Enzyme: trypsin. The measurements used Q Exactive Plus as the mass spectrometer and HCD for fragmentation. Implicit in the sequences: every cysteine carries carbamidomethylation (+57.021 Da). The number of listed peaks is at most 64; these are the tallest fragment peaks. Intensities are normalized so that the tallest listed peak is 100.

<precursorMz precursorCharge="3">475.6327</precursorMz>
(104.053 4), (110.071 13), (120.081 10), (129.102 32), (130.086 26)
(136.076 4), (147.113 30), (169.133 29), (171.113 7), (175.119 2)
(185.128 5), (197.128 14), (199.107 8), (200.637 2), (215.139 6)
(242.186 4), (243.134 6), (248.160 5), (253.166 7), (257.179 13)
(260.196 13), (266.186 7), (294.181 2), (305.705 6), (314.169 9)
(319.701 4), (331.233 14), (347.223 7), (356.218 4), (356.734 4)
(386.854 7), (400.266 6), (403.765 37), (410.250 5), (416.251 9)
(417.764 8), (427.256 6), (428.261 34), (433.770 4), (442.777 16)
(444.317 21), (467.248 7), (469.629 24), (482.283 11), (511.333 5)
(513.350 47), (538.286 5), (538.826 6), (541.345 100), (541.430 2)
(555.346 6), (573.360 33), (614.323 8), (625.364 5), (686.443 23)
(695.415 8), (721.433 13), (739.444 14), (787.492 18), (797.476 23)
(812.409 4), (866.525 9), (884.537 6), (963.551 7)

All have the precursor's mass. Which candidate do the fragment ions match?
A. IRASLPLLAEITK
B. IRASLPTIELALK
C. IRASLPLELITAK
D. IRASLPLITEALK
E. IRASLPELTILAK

B
Tally of matched b and y ions: 8 for A, 13 for B, 7 for C, 9 for D and 9 for E.

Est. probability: 99%
Peak annotations:
ion	m/z
b5	541.345
a5	513.350
b4	428.261
y5	573.360
y1-18	129.102
y1	147.113
y1-17	130.086
precursor-18^3	469.629
y6	686.443
y4	444.317
y7	787.492
y8^2	442.777
y3	331.233
b7	739.444
int(TI-18)	197.128
y2	260.196
b7-18	721.433
b9-18^2	482.283
y8-18	866.525
int(ELA)	314.169
int(PT)	199.107
b8-18^2	417.764
int(PT-28)	171.113
b2-17	253.166
int(IE)	243.134
a4	400.266
int(IELA)	427.256
b10-18^2	538.826
y5-18	555.346
y8	884.537
int(TI)	215.139
b4-18	410.250
int(LA)	185.128
y8-18^2	433.770
int(IEL)	356.218
y2-18	242.186
b6^2	319.701